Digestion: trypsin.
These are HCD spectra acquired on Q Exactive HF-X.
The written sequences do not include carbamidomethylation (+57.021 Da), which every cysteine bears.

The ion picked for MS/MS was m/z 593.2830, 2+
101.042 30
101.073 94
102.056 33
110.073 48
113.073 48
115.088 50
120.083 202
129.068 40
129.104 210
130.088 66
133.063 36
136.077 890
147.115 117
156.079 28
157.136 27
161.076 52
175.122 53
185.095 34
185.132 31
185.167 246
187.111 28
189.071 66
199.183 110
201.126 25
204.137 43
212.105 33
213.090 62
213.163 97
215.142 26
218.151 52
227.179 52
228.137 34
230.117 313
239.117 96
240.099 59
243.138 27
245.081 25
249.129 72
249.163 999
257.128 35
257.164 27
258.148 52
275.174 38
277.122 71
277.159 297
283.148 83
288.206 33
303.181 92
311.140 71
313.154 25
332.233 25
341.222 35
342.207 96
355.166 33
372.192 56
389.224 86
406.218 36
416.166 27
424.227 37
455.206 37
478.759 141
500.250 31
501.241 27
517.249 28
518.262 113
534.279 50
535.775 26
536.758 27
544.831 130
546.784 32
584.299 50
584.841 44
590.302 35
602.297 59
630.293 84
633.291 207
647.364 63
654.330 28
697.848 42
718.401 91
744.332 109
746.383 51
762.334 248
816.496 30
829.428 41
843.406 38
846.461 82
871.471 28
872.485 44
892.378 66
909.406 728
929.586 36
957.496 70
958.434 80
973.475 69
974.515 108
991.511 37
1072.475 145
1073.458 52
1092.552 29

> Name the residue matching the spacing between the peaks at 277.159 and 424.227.
The difference is 147.068, which corresponds to phenylalanine (F), residue mass 147.068.

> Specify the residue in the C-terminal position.
K, that is, lysine.

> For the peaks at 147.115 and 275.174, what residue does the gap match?
Observed 128.059, residue mass 128.059, matched to glutamine (Q).

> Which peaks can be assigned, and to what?
147.12 y1 +K | 275.17 y2 +Q | 518.26 y4 +EN | 633.29 y5 +D | 762.33 y6 +E | 909.41 y7 +F | 455.21 y7(2+) | 1072.48 y8 +Y | 277.16 b2 +LY | 424.23 b3 +F | 129.10 y1-H2O | 130.09 y1-NH3 | 257.16 y2-H2O | 258.15 y2-NH3 | 372.19 y3-NH3 | 500.25 y4-H2O | 501.24 y4-NH3 | 892.38 y7-NH3 | 406.22 b3-H2O | 249.16 a2 | 245.08 ED internal | 277.12 FE internal | 283.15 YF-CO internal | 311.14 YF internal | 101.07 Q immonium | 102.06 E immonium | 120.08 F immonium | 136.08 Y immonium

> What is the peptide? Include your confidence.
LYFEDENQK
Assignment confidence: confident
Runners-up: -
Probably mixed in: IVQQALQQMK [z=2] - 213.16 b2 | 341.22 b3 | 534.28 y4 | 647.36 y5 | 718.40 y6 | 846.46 y7 | 974.52 y8